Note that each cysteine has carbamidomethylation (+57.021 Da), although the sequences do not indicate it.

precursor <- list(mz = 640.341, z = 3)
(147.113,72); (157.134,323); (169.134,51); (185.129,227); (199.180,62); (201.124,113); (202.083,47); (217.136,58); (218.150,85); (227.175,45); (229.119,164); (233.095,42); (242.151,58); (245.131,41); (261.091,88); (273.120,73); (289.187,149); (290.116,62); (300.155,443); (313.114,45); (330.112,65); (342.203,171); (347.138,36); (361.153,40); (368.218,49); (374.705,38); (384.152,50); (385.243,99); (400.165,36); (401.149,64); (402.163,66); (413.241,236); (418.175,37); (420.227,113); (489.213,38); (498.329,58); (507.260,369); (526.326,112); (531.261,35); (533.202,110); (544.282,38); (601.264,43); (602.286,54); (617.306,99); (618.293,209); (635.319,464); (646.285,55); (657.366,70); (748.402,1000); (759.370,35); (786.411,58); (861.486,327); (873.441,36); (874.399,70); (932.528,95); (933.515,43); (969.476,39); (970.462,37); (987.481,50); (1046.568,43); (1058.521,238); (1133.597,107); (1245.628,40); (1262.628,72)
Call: ALDLLMESNAIIQSMAAK [confident]
Chemical formula: C82H143N21O27S2
Backbone bonds with an ion: 16 of 17
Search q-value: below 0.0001
Protein's organism: Mus musculus
Precursor neutral mass: 1918.001 Da
Labelled peaks:
(147.113,72) "y1"; (157.134,323) "a2"; (169.134,51) "?"; (185.129,227) "b2"; (199.180,62) "internal LL-CO"; (201.124,113) "y2-NH3"; (202.083,47) "internal SN"; (217.136,58) "?"; (218.150,85) "y2"; (227.175,45) "internal LL"; (229.119,164) "internal LD"; (233.095,42) "internal ME-CO"; (242.151,58) "internal IQ"; (245.131,41) "y5-H2O++"; (261.091,88) "internal ME"; (273.120,73) "internal SNA"; (289.187,149) "y3"; (290.116,62) "internal SMA"; (300.155,443) "b3"; (313.114,45) "?"; (330.112,65) "?"; (342.203,171) "internal LDL"; (347.138,36) "internal QSM"; (361.153,40) "internal SMAA"; (368.218,49) "?"; (374.705,38) "y7++"; (384.152,50) "?"; (385.243,99) "a4"; (400.165,36) "?"; (401.149,64) "?"; (402.163,66) "internal ESNA"; (413.241,236) "b4"; (418.175,37) "internal QSMA"; (420.227,113) "y4"; (489.213,38) "?"; (498.329,58) "a5"; (507.260,369) "y5"; (526.326,112) "b5"; (531.261,35) "?"; (533.202,110) "?"; (544.282,38) "?"; (601.264,43) "?"; (602.286,54) "?"; (617.306,99) "y6-H2O"; (618.293,209) "y6-NH3"; (635.319,464) "y6"; (646.285,55) "?"; (657.366,70) "b6"; (748.402,1000) "y7"; (759.370,35) "?"; (786.411,58) "b7"; (861.486,327) "y8"; (873.441,36) "b8"; (874.399,70) "?"; (932.528,95) "y9"; (933.515,43) "?"; (969.476,39) "b9-H2O"; (970.462,37) "b9-NH3"; (987.481,50) "b9"; (1046.568,43) "y10"; (1058.521,238) "b10"; (1133.597,107) "y11"; (1245.628,40) "?"; (1262.628,72) "?"

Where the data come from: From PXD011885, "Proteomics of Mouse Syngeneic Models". Source species: Mus musculus. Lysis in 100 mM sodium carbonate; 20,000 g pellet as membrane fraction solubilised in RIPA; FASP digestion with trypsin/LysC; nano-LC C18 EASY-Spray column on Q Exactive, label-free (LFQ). Conditions of this sample: strain: 4T1; tumor type: breast cancer; extract: membrane-enriched fraction. Proteolytic enzyme: trypsin. Peptides were fragmented with HCD and the spectra were recorded on Q Exactive.